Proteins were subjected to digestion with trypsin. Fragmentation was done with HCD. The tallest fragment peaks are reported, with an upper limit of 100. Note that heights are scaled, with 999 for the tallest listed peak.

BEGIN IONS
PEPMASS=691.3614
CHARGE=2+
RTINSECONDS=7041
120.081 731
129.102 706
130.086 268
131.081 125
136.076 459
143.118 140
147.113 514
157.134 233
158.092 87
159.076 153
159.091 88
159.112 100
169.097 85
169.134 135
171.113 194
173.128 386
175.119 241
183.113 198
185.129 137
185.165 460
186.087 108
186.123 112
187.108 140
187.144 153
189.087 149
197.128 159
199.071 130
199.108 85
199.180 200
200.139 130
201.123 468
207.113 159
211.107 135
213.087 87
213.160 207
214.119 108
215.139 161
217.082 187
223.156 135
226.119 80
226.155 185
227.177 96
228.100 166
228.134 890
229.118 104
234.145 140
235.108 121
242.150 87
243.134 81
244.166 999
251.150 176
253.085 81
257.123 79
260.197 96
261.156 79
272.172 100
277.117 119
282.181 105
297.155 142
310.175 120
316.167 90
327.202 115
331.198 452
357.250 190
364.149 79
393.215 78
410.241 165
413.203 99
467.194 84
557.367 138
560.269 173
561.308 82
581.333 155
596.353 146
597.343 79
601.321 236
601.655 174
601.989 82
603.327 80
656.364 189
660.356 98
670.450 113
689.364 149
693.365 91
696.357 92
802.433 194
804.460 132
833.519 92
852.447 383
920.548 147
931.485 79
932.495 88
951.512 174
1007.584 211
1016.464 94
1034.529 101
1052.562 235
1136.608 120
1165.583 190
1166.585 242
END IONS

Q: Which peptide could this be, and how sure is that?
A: {"ASSESSYLSILPK": "very likely, 90%"}

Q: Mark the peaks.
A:
129.102  y1-H2O
130.086  y1-NH3
131.081  a2
136.076  immonium Y
147.113  y1
159.076  b2
226.155  y2-H2O
228.100  b3-H2O
244.166  y2
357.250  y3
557.367  y5
603.327  y11-H2O^2
670.450  y6
833.519  y7
920.548  y8
1007.584  y9
1136.608  y10

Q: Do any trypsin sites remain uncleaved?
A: No, none.

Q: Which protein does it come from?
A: Pleckstrin homology-like domain family B member 2 (PHLDB2, Q86SQ0), residues 561 to 573.